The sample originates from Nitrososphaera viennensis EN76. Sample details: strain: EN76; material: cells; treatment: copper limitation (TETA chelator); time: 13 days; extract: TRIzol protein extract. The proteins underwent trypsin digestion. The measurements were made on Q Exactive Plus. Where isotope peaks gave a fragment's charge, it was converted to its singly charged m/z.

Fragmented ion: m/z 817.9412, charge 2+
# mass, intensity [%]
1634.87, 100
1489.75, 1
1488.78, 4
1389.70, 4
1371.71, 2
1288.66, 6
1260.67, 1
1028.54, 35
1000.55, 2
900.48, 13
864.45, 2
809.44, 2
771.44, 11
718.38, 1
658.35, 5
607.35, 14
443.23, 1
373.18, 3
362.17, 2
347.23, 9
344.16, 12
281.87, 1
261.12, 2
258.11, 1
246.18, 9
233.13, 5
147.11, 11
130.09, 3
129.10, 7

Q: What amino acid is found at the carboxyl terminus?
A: That is lysine (K).

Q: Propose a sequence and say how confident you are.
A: RSESVVIEQPYTVK (99%)

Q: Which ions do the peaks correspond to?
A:
mz,ion
1634.87,precursor+
1028.54,b9+
607.35,y5+
900.48,b8+
344.16,PYT-H2O internal
147.11,y1+
771.44,b7+
347.23,y3+
246.18,y2+
129.10,y1-H2O+
1288.66,b11+
658.35,b6+
233.13,PY-CO internal
1389.70,b12+
1488.78,b13+
130.09,y1-NH3+
373.18,b3+
362.17,PYT internal
261.12,PY internal
864.45,y7+
1000.55,a9+
258.11,EQ internal
718.38,y6-NH3+

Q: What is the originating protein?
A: Inosine-5'-monophosphate dehydrogenase (guaB, A0A060HU17), residues 87 to 100.

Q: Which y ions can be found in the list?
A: y1, y2, y3, y5 and y7.